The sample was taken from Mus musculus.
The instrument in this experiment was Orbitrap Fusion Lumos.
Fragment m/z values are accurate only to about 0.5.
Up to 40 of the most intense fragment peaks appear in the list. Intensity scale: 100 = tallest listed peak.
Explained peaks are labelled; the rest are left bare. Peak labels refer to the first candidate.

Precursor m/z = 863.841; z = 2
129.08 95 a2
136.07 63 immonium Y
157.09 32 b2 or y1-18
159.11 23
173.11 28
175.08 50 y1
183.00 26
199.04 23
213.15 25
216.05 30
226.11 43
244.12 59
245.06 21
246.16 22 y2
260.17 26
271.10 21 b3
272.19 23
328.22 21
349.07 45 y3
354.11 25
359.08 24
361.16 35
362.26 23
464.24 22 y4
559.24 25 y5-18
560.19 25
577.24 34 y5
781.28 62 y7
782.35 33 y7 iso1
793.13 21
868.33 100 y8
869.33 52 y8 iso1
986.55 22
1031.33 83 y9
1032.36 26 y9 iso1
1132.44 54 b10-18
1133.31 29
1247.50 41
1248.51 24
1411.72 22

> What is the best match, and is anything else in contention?
GVNEDT(ph)YSGFLDCAR
Estimated confidence: 95%

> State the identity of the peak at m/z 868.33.
m/z 868.33 is y8: the last 8 residues (SGFLDCAR), charge 1+.

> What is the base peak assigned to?
The m/z 868.33 peak is y8, meaning the last 8 residues (SGFLDCAR), charge 1+.

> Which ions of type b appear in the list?
b3.